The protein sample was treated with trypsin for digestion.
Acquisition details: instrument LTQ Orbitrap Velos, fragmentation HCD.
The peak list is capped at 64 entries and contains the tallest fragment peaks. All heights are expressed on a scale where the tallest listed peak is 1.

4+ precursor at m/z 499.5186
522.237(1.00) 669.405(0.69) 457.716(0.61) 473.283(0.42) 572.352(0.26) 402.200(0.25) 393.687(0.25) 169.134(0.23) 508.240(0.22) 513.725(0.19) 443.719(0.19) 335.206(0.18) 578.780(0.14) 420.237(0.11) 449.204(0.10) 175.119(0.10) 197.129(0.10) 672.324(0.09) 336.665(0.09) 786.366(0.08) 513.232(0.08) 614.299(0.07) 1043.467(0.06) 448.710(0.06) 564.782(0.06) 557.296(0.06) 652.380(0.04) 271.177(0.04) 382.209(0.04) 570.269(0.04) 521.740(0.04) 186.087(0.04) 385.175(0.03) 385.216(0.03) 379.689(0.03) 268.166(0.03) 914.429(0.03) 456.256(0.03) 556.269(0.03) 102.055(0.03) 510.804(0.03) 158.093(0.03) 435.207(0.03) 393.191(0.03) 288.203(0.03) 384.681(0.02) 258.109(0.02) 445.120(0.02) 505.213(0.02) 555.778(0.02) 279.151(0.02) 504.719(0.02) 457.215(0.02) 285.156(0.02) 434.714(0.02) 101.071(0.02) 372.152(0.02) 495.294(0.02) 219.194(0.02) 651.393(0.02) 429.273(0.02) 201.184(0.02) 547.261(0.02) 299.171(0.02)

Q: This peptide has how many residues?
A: It contains 15 residues.

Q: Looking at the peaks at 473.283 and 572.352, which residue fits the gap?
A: The observed gap, 99.069, agrees with the residue mass of valine (V), 99.068.

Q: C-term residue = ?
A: Arginine, symbol R.

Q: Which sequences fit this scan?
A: [+304.2054]-DHDNQEIAVPVANLR
Estimated probability: 99%

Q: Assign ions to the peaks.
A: 101.07 = Q immonium, 102.06 = E immonium, 158.09 = y1-NH3, 169.13 = int. VP-CO, 175.12 = y1, 186.09 = int. AN, 197.13 = int. VP, 258.11 = int. QE, 268.17 = int. AVP, 271.18 = y2-NH3, 279.15 = b2++, 285.16 = int. VAN, 288.20 = y2, 299.17 = int. ANL, 335.21 = y6++, 336.67 = b3++, 372.15 = int. NQE, 382.21 = int. PVAN, 384.68 = b4-H2O++, 385.18 = b4-NH3++, 385.22 = y3-NH3, 393.69 = b4++, 420.24 = b1, 448.71 = b5-H2O++, 449.20 = b5-NH3++, 456.26 = y4-NH3, 457.72 = b5++, 473.28 = y4, 495.29 = int. PVANL, 513.23 = b6-H2O++, 513.73 = b6-NH3++, 522.24 = b6++, 557.30 = b2, 570.27 = b7-NH3++, 572.35 = y5, 578.78 = b7++, 614.30 = b8++, 652.38 = y6-NH3, 669.41 = y6, 672.32 = b3, 786.37 = b4, 914.43 = b5, 1043.47 = b6

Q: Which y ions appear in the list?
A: y1, y2, y4, y5 and y6.